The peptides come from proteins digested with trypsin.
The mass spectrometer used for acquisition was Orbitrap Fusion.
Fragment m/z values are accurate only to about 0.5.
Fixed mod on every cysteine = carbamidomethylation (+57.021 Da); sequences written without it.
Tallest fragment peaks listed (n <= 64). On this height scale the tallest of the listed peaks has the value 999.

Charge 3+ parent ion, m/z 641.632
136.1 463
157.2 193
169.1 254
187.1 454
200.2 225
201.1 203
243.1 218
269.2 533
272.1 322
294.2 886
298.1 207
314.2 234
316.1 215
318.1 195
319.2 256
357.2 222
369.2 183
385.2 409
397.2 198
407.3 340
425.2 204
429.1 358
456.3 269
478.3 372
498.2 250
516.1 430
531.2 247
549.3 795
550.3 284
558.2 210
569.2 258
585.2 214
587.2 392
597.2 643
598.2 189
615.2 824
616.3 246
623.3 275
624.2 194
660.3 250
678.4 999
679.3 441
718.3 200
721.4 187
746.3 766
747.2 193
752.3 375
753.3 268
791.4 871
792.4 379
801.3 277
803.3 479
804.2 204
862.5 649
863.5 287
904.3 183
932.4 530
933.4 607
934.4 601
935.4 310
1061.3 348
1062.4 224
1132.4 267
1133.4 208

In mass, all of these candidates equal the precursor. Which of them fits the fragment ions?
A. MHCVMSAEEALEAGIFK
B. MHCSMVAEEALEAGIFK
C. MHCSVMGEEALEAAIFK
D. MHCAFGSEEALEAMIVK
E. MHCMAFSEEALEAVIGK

C, peptide MHCSVMGEEALEAAIFK.

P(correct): 0.99
What each peak is: {"b_2": 269.2, "y_2": 294.2, "y_3": 407.3, "b_3": 429.1, "y_4": 478.3, "b_4-H2O": 498.2, "b_4": 516.1, "b_9²⁺": 531.2, "y_5": 549.3, "y_5+i": 550.3, "b_5-H2O": 597.2, "b_5-H2O+i": 598.2, "b_5": 615.2, "b_5+i": 616.3, "b_11²⁺": 623.3, "y_6-H2O": 660.3, "y_6": 678.4, "y_6+i": 679.3, "a_6": 718.3, "b_6": 746.3, "b_6+i": 747.2, "y_7": 791.4, "y_7+i": 792.4, "b_7": 803.3, "b_7+i": 804.2, "y_8": 862.5, "y_8+i": 863.5, "b_8": 932.4, "b_9": 1061.3, "b_9+i": 1062.4, "b_10": 1132.4, "b_10+i": 1133.4}